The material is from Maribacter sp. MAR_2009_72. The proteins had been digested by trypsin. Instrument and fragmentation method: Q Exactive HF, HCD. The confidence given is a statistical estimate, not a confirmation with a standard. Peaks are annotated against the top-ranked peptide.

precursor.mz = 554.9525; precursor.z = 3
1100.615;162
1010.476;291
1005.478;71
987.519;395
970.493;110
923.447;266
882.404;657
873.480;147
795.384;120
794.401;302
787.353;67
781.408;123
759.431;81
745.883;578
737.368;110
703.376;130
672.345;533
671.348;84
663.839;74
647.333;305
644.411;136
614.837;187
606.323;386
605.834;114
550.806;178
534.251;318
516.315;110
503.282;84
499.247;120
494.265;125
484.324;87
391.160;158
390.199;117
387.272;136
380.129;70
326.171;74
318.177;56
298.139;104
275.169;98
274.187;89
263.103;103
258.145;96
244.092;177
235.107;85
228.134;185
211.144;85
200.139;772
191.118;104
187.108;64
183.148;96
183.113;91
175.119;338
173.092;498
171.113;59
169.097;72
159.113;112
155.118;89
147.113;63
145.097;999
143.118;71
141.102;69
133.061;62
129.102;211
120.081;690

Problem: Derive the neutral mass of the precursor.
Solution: 1661.836 Da, which is the difference m/z − 1.00728 multiplied by 3.

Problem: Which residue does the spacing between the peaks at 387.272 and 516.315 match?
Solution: A gap of 129.043 fits glutamate (E), residue mass 129.043.

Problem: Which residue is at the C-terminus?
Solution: Arginine, symbol R.

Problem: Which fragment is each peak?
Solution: 175.119 -> y1 | 274.187 -> y2 | 387.272 -> y3 | 516.315 -> y4 | 644.411 -> y5 | 759.431 -> y6 | 873.480 -> y7 | 987.519 -> y8 | 494.265 -> y8^2 | 1100.615 -> y9 | 550.806 -> y9^2 | 614.837 -> y10^2 | 672.345 -> y11^2 | 745.883 -> y12^2 | 781.408 -> y13^2 | 173.092 -> b2 | 970.493 -> y8-NH3 | 605.834 -> y10-H2O^2 | 606.323 -> y10-NH3^2 | 663.839 -> y11-NH3^2 | 737.368 -> y12-NH3^2 | 145.097 -> a2 | 200.139 -> int LN-CO | 228.134 -> int LN | 235.107 -> int FD-CO | 244.092 -> int DQ | 258.145 -> int KE | 263.103 -> int FD | 391.160 -> int FDQ | 120.081 -> imm F

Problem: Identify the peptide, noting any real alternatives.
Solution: TAFDQLNNDKEIVR
Confidence: 99%

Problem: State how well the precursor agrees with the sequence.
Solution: -1.0 ppm, based on a calculated m/z of 554.9530.

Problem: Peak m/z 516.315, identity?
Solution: m/z 516.315 is due to y4, that is, the last 4 residues (EIVR), charge 1+.